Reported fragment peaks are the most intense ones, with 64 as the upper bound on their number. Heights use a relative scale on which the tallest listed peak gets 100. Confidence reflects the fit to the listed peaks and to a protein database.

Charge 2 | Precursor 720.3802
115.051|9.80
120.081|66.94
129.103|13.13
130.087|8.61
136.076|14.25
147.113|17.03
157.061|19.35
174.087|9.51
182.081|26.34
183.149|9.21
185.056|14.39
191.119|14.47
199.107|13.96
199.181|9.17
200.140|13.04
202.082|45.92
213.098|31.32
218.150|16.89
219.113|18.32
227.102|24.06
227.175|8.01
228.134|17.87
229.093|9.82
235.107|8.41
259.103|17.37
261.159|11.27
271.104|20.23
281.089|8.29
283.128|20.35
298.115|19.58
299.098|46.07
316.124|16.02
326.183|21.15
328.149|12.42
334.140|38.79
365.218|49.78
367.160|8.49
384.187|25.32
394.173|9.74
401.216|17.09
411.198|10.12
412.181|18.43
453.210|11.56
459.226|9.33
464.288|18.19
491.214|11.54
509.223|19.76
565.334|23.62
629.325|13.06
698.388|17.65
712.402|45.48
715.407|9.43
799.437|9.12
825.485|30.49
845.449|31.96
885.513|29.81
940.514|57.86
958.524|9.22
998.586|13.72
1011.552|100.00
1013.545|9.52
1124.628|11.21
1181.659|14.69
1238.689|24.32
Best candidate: SNGGLADIFTVFAK - high, 99%
Precursor error: +0.2 ppm; Explained intensity: 59%; Measured neutral mass: 1438.746 Da; Order taken from the database: S1-N2
Identified fragments: internal-GG at 115.051, F immonium at 120.081, y1-H2O+ at 129.103, y1-NH3+ at 130.087, y1+ at 147.113, a2+ at 174.087, b2-NH3+ at 185.056, internal-FA-CO at 191.119, y2-H2O+ at 200.140, b2+ at 202.082, y2+ at 218.150, internal-FA at 219.113, internal-GGL at 228.134, internal-NGG at 229.093, b3+ at 259.103, internal-IF at 261.159, b4-H2O+ at 298.115, b4-NH3+ at 299.098, b4+ at 316.124, y3+ at 365.218, b5-H2O+ at 411.198, b5-NH3+ at 412.181, y4+ at 464.288, y5+ at 565.334, y6+ at 712.402, y7+ at 825.485, y8+ at 940.514, y9+ at 1011.552, y10+ at 1124.628, y11+ at 1181.659, y12+ at 1238.689

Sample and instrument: Sample: Homo sapiens. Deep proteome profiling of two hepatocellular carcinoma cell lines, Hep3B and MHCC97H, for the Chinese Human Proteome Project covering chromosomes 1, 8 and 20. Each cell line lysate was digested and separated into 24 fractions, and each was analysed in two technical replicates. Conditions of this sample: run type: fraction series; strain: Hep3B; material: cells; health: hepatocellular carcinoma; method: Q Exactive, data-dependent LC-MS/MS; fraction: fraction 19. Spectra were acquired by HCD fragmentation.